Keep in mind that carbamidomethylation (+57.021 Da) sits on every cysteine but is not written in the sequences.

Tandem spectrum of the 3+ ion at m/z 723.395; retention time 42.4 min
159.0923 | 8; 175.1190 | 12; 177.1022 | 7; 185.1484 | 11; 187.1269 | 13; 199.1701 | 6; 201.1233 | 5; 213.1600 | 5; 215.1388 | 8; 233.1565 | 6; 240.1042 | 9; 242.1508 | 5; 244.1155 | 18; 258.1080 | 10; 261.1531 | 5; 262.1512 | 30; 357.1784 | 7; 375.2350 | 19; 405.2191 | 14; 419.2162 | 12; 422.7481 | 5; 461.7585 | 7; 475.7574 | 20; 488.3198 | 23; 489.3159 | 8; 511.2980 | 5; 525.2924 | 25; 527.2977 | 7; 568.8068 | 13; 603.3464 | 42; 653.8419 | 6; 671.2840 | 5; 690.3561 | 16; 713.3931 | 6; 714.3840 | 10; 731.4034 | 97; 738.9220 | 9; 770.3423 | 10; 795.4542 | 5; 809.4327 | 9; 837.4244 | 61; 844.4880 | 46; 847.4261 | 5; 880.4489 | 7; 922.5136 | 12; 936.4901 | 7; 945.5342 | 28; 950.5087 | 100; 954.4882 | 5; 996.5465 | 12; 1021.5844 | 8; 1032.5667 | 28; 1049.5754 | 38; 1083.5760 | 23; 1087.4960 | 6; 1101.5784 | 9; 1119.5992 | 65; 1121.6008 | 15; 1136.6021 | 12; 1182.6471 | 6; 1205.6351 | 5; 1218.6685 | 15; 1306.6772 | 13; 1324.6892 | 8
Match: LRQEYFLVSSTIQDILSR
Match confidence: confident
Modified residues: none
Share of listed intensity explained: 78%
From protein: Glycogen phosphorylase (glgP, P0AC86)
Position in protein: 283-300
Residues the ladder does not order: L1-E4
Fragment annotation: 950.5087 [b7]; 731.4034 [y6]; 1119.5992 [y10]; 837.4244 [b6]; 844.4880 [y7]; 603.3464 [y5]; 1049.5754 [b8]; 262.1512 [y2]; 945.5342 [y8]; 1032.5667 [y9]; 525.2924 [b8(2+)]; 488.3198 [y4]; 475.7574 [b7(2+)]; 375.2350 [y3]; 690.3561 [b5]; 1218.6685 [y11]; 1306.6772 [b11-H2O]; 568.8068 [b9(2+)]; 922.5136 [a7]; 175.1190 [y1]; 419.2162 [b6(2+)]; 1136.6021 [b9]; 714.3840 [y6-NH3]; 258.1080 [internal-QE]; 809.4327 [a6]; 1021.5844 [a8]; 215.1388 [internal-TI]; 1324.6892 [b11]; 357.1784 [internal-IQD]; 527.2977 [b4]; 653.8419 [b11-H2O(2+)]; 713.3931 [y6-H2O]; 242.1508 [internal-IQ]; 213.1600 [internal-LV]; 422.7481 [y7(2+)]; 201.1233 [internal-LS]; 1205.6351 [b10-H2O]

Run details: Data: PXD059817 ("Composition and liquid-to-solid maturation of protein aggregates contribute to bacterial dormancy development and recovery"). This one is from Escherichia coli. Sample conditions: material: cells; extract: insoluble protein aggregates (detergent-washed pellet). Proteins were cut into peptides with trypsin. The mass spectrometer used for acquisition was Q Exactive HF.